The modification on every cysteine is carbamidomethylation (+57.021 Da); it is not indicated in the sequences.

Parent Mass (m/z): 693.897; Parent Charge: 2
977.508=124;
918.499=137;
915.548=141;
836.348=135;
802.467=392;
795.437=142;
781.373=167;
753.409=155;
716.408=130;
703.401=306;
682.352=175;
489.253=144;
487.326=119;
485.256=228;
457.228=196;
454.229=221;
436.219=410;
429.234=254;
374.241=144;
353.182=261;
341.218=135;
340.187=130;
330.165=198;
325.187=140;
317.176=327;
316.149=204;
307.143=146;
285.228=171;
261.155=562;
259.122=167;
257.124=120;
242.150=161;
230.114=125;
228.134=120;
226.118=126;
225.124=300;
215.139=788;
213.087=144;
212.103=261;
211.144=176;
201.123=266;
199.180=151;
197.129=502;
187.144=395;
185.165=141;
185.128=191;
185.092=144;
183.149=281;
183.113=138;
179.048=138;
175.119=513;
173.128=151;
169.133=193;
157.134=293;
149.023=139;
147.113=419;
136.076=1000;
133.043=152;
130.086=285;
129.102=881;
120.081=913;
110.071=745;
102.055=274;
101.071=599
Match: ELQTIVTDLINK
Estimated confidence: 0.99
Modifications: none | Molecular formula: C61H107N15O21 | Calculated mass: 1385.7766 Da | Intensity explained: 37% | Cleavages seen: 7 of 11 | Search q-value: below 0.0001 | From protein: Alpha-1,3/1,6-mannosyltransferase ALG2 (G4VG79) | Protein positions: 419-430
Peak identities:
imm(Q)	101.071
a(1)	102.055
y(1)-18	129.102
y(1)-17	130.086
y(1)	147.113
a(2)	215.139
b(2)-18	225.124
y(2)	261.155
int. VTD	316.149
int. TDL	330.165
int. LIN	341.218
b(3)-18	353.182
y(3)	374.241
int. IVTD	429.234
b(4)-18	454.229
y(4)	487.326
y(6)	703.401
y(7)	802.467
y(8)	915.548

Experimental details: Sample origin: Schistosoma mansoni. Experimental condition: material: male head; time: adult, 45 days after mouse infection; sex: male. Proteins were cut into peptides with trypsin.